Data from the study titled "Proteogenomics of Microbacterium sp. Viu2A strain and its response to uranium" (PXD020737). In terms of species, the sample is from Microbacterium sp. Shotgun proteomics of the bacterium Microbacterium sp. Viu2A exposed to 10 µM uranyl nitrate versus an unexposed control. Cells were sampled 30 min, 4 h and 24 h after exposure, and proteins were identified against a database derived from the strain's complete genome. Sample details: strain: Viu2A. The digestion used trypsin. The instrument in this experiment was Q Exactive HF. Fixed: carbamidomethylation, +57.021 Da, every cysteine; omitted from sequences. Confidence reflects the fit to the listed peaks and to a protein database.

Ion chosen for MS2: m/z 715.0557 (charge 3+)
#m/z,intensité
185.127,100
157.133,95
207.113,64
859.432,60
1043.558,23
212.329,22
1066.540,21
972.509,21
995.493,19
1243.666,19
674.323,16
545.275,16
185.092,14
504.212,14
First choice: ALVPDYQLSLAIGKEGQNAR (0.90)
Elemental formula: C94H155N27O30
Theoretical neutral mass: 2142.1433 Da
Share of listed intensity explained: 69%
Bond coverage: 7 of 19
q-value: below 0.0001
Fragment annotation: 545.275 -> y5; 674.323 -> y6; 859.432 -> y8; 972.509 -> y9; 1043.558 -> y10; 1243.666 -> y12; 185.127 -> b2; 157.133 -> a2